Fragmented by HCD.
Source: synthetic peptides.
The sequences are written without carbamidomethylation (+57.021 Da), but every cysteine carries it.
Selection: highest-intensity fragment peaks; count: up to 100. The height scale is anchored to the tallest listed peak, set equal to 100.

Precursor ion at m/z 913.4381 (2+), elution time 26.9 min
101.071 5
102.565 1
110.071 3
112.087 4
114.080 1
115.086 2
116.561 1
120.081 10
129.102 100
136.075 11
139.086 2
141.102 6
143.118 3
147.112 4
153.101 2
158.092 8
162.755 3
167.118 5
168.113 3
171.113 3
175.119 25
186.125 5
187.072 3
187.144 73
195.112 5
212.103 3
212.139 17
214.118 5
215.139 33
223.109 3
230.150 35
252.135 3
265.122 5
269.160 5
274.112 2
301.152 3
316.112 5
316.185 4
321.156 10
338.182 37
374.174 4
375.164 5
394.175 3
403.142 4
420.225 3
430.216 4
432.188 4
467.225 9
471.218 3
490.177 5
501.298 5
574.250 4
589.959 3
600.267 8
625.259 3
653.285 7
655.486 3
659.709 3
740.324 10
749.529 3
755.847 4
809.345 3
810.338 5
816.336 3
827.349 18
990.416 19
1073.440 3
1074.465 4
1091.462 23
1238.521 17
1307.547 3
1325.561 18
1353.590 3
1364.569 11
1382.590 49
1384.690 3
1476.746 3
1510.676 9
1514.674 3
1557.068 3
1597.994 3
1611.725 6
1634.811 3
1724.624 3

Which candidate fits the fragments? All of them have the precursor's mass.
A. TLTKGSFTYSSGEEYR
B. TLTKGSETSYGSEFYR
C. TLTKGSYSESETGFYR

A
Matching the b and y ions to the spectrum gives 17 for A, 11 for B and 11 for C.

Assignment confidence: 0.99
What each peak is:
  175.12 y1
  338.18 y2
  467.23 y3
  653.29 y5
  740.32 y6
  827.35 y7
  990.42 y8
  1091.46 y9
  1238.52 y10
  1325.56 y11
  1382.59 y12
  1510.68 y13
  755.85 y13 2+
  1611.73 y14
  215.14 b2
  316.19 b3
  501.30 b5
  158.09 y1-NH3
  321.16 y2-NH3
  809.35 y7-H2O
  1073.44 y9-H2O
  1307.55 y11-H2O
  1364.57 y12-H2O
  187.14 a2
  186.13 internal KG
  187.07 internal GE
  212.14 internal TK-H2O
  230.15 internal TK
  316.11 internal GEE
  403.14 internal SGEE
  420.23 internal KGSF
  112.09 immonium R-NH3
  120.08 immonium F
  136.08 immonium Y